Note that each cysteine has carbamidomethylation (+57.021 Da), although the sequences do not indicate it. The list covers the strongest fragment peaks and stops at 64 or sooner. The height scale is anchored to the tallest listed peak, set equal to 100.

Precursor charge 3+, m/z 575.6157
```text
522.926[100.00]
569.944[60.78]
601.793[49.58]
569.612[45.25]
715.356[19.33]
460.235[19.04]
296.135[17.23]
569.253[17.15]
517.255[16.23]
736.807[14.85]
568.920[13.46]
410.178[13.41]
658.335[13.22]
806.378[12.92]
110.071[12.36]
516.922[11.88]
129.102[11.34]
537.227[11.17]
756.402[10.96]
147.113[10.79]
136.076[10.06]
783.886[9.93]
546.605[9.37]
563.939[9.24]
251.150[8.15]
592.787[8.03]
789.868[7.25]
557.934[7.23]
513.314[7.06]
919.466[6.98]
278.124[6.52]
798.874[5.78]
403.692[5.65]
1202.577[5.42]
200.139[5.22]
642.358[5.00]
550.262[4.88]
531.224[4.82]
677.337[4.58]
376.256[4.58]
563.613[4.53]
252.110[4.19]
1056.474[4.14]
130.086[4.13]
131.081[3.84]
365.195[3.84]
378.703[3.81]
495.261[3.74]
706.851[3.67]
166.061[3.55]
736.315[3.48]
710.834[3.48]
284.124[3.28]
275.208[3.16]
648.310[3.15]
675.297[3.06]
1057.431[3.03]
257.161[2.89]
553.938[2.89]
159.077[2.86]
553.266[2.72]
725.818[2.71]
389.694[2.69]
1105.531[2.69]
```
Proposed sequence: SAHNLPGEYNEHTKK (high)
Mods: none
Molecular formula: C74H113N23O25
Calculated mass: 1723.8278 Da
Cleavages seen: 14 of 14
Order not fixed by the main ion series: none
Peak assignments: 522.926 (y13+++); 569.944 (precursor-NH3+++); 601.793 (y10++); 569.612 (precursor-H2O+++); 715.356 (y12++); 460.235 (y7++); 296.135 (b3); 410.178 (b4); 658.335 (y11++); 806.378 (b8); 110.071 (imm H); 129.102 (y1-H2O); 756.402 (y6); 147.113 (y1); 136.076 (imm Y); 783.886 (y13++); 546.605 (y14+++); 592.787 (y10-H2O++); 789.868 (b14++); 513.314 (y4); 919.466 (y7); 278.124 (b3-H2O); 403.692 (b8++); 1202.577 (y10); 642.358 (y5); 677.337 (b7); 376.256 (y3); 252.110 (internal HN); 130.086 (y1-NH3); 131.081 (a2); 365.195 (internal HNL); 378.703 (y6++); 284.124 (internal PGE); 275.208 (y2); 675.297 (b12++); 257.161 (y4++); 159.077 (b2); 553.266 (y9++); 725.818 (b13++); 1105.531 (y9)

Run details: Experimental condition: run type: standard. Ions fragmented via HCD. These are synthetic peptides, not a digest.